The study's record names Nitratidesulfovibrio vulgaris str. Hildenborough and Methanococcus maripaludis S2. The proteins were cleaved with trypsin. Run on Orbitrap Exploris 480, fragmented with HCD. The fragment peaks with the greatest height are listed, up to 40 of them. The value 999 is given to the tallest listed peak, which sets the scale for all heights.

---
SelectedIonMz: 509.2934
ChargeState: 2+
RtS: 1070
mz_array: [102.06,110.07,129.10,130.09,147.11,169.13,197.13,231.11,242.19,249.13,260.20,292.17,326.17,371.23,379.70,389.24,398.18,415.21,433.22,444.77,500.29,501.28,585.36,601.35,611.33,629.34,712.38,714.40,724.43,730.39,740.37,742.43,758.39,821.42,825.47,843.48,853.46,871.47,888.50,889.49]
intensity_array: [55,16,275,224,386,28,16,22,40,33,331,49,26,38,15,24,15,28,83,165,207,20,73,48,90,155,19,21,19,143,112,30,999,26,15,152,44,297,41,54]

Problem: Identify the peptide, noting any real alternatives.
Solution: EFRPVELK 0.99

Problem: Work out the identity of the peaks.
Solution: {"758.39": "b6", "147.11": "y1", "260.20": "y2", "871.47": "b7", "129.10": "y1-H2O", "130.09": "y1-NH3", "500.29": "precursor-H2O^2+", "444.77": "y7^2+", "629.34": "b5", "843.48": "a7", "730.39": "a6", "740.37": "b6-H2O", "611.33": "b5-H2O", "433.22": "b3", "585.36": "y5", "102.06": "a1", "601.35": "a5", "853.46": "b7-H2O", "242.19": "y2-H2O", "371.23": "y6^2+", "249.13": "a2", "415.21": "b3-H2O", "169.13": "int(PV-CO)", "326.17": "int(PVE)", "389.24": "y3", "724.43": "y6-NH3", "197.13": "int(PV)", "379.70": "b6^2+"}

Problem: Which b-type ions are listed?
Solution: b3, b5, b6 and b7.